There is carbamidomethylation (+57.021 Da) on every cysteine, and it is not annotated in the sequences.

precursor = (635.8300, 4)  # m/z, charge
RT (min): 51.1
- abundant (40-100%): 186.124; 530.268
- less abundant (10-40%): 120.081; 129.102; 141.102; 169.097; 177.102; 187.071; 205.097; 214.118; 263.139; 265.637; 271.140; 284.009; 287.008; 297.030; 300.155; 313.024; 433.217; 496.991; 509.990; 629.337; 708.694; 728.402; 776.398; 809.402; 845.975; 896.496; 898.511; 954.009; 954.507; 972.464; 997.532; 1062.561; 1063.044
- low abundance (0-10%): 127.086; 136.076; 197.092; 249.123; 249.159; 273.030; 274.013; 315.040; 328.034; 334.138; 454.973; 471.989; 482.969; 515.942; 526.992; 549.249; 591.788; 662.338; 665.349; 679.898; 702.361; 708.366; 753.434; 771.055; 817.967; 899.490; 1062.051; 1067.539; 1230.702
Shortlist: {"NVGFESDTGGAFKGFKGLVVPSGGGR": "99%"}
Modified residues: none
Formula: C113H174N32O35
Calculated monoisotopic mass: 2539.2819 Da
Bonds covered: 15 of 25
From protein: Nuclear pore complex protein Nup50 (NUP50, Q9UKX7)
Residues: 47-72
Taxon: Homo sapiens
Precursor neutral mass: 2539.291 Da
Marked peaks:
y5	433.217
y6 +P	530.268
y6++	265.637
y7 +V	629.337
y8 +V	728.402
y10 +GL	898.511
y13 +GFK	1230.702
y14++ +K	679.898
y15++ +F	753.434
y18++ +GGA	845.975
y19++ +T	896.496
y20++ +D	954.009
y21++ +S	997.532
y21+++	665.349
y22++ +E	1062.051
y22+++	708.366
y24+++ +GF	776.398
b2 +NV	214.118
b3 +G	271.140
b2-NH3	197.092
a2	186.124
int GF-CO	177.102
int GF	205.097
int GFE	334.138
immonium F	120.081
y22+++ 13C	708.694
y20++ 13C	954.507
y22++ 13C	1062.561

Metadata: Source species: Homo sapiens. For digestion, trypsin was used. MS/MS fragmentation: HCD.